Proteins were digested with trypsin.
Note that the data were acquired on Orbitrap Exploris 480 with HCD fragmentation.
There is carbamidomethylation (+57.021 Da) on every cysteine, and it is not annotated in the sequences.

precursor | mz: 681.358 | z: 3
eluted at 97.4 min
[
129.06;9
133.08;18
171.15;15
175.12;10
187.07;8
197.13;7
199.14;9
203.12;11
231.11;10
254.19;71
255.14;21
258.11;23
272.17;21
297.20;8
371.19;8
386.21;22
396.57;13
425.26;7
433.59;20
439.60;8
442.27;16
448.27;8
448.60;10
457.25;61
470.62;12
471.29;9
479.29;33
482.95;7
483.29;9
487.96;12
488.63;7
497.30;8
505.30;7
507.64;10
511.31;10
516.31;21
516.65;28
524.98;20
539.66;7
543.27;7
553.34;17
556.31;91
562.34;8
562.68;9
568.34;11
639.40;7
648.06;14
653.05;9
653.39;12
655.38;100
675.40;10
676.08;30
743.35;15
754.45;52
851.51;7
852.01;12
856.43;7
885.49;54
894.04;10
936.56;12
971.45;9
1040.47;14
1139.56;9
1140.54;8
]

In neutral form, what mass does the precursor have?
2041.052 Da, found by subtracting 1.00728 from the m/z and multiplying the difference by 3.

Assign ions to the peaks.
y1+: 175.12
y2+: 272.17
y3+: 386.21
y4+: 457.25
y5+: 556.31
y6+: 655.38
y7+: 754.45
y8+: 885.49
b2+: 129.06
b3+: 258.11
b4+: 371.19
b6+: 543.27
b8+: 743.35
b9+: 856.43
y2-NH3+: 255.14
b11-H2O+: 1040.47
int. VV-CO: 171.15
int. GE: 187.07
int. VV: 199.14
int. VM-CO: 203.12
int. VM: 231.11

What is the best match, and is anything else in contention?
AGELTAAELDSVMVVVANPR (0.99)

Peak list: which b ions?
b2, b3, b4, b6, b8 and b9.

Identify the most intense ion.
Identity of m/z 655.38: y6+ - the last 6 residues (VVANPR), charge 1+.